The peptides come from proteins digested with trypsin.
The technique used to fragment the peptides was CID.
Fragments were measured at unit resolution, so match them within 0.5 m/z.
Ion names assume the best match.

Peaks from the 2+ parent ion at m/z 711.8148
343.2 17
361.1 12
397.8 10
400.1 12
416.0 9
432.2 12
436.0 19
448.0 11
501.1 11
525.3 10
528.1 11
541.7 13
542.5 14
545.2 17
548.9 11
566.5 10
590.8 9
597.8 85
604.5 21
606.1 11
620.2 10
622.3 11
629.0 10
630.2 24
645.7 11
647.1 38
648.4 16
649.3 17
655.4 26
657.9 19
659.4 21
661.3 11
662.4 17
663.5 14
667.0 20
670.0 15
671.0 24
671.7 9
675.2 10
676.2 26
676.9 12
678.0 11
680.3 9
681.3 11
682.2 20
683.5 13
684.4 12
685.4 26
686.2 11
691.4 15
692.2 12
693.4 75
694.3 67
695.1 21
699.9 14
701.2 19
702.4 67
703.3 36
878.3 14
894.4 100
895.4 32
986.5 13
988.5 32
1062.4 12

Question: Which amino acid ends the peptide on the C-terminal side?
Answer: Arginine, i.e. R.

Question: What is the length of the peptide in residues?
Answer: 14 residues long.

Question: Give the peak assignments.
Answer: 894.4 y8, 597.8 y12++, 702.4 precursor-H2O++, 895.4 y8 isotope, 655.4 y13++, 682.2 y6, 343.2 b4, 545.2 y5, 878.3 b9, 1062.4 b11, 361.1 y3, 400.1 b5, 432.2 y4, 501.1 a6

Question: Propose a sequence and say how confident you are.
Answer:
  (ac)-ADGGGEPDHLAGER (confident)

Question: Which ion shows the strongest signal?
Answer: m/z 894.4 = y8; the last 8 residues (PDHLAGER), charge 1+.

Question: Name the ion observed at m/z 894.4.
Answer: The ion y8 gives the peak at m/z 894.4; it corresponds to the last 8 residues (PDHLAGER), charge 1+.

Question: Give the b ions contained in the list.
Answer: b4, b5, b9 and b11.